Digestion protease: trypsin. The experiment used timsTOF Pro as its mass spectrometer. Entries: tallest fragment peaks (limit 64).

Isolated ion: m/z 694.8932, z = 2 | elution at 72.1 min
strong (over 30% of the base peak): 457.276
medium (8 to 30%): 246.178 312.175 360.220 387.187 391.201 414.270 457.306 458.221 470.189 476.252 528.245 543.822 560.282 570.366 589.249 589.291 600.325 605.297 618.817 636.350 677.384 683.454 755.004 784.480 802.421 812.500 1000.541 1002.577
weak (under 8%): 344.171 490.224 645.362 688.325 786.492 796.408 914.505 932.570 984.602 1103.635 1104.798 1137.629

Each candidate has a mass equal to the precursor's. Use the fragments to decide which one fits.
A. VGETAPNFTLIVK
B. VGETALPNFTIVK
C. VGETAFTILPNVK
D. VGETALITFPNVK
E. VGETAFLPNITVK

C

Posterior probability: 99%
Labelled peaks: 246.178 -> y2+, 360.220 -> y3+, 387.187 -> b4+, 457.276 -> y4+, 458.221 -> b5+, 543.822 -> y10-NH3++, 570.366 -> y5+, 605.297 -> b6+, 636.350 -> y12-H2O++, 645.362 -> y12++, 683.454 -> y6+, 688.325 -> b7-H2O+, 784.480 -> y7+, 914.505 -> b9-H2O+, 984.602 -> y9-H2O+, 1103.635 -> y10+